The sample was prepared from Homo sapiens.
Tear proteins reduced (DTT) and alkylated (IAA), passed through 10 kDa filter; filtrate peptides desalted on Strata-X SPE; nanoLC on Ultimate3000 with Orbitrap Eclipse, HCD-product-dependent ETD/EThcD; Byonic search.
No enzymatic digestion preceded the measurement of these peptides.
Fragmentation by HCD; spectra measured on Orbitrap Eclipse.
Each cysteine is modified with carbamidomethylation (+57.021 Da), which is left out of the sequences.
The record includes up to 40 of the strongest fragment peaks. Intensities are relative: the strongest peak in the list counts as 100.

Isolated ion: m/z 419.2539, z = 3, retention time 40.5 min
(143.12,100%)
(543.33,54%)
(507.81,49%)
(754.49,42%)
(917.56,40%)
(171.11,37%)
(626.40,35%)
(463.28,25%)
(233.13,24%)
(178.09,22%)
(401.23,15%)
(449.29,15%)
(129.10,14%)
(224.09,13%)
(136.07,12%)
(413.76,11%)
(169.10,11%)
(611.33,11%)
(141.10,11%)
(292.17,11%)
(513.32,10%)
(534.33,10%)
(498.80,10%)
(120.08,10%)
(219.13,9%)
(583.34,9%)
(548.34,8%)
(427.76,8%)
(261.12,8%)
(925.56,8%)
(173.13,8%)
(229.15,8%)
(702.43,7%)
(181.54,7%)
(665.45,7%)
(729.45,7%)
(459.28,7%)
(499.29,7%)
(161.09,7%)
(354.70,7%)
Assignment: GLAPYKLRPVAA [very high, 99%]
Calculated monoisotopic mass: 1254.7448 Da; Precursor mass error: -4.0 ppm; Matched intensity: 66%; Source protein: Lactotransferrin (LTF, P02788); Location: 87-98
Assigned peaks:
- 161.09: y2
- 513.32: y5
- 626.40: y6
- 754.49: y7
- 917.56: y8
- 459.28: y8 2+
- 507.81: y9 2+
- 543.33: y10 2+
- 171.11: b2
- 498.80: b9 2+
- 548.34: b10 2+
- 499.29: y9-NH3 2+
- 143.12: a2
- 141.10: int. AP-CO
- 169.10: int. AP
- 233.13: int. PY-CO
- 261.12: int. PY
- 136.07: imm. Y